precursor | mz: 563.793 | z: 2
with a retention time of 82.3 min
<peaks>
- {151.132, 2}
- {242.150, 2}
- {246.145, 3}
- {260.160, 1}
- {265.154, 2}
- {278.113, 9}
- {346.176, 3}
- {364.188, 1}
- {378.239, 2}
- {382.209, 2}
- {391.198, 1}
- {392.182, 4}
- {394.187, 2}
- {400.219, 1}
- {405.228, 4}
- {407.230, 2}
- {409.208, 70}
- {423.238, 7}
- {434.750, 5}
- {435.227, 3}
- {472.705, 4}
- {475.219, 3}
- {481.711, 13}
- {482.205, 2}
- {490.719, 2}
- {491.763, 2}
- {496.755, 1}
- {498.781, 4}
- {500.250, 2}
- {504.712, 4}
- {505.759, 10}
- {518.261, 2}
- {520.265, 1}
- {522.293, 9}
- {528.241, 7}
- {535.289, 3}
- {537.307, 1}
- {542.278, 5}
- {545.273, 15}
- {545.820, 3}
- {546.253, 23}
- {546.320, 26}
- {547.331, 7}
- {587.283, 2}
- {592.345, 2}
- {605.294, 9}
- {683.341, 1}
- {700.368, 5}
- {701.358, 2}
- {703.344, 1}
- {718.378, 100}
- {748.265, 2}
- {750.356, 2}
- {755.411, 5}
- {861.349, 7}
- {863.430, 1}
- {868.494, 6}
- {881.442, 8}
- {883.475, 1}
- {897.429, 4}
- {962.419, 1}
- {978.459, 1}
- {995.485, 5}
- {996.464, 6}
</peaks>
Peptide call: PVYTSGIYNI (confidence 0.65); FQTDLIYNL (confidence 0.25)
Another sequence also explains some of the peaks.
Observed mass: 1125.571 Da
What each peak is for the first candidate: {"b7": 718.378, "y3": 409.208, "b6": 605.294, "int. YN": 278.113, "y4": 522.293, "b8": 881.442, "b7-18": 700.368, "b9": 995.485, "y3-17": 392.182, "int. VYT-18": 346.176, "y2": 246.145, "b6-18": 587.283, "y3-18": 391.198, "int. VYT": 364.188, "b8-18": 863.430, "b9-17": 978.459}

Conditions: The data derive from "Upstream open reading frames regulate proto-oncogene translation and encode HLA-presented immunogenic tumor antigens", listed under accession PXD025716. Material from Homo sapiens was analysed. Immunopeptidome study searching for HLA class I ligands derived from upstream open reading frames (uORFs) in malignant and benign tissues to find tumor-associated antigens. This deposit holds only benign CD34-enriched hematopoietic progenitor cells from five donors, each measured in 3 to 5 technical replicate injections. Experimental condition: material: CD34-enriched hematopoietic progenitor cells from mobilized blood; clinical group: benign (no hematological malignancy); extract: HLA class I peptides (W6/32 immunoaffinity); method: nano-LC-MS/MS, Orbitrap Fusion Lumos, CID, positive. Digestion: none; peptides measured without protease treatment. These are CID spectra.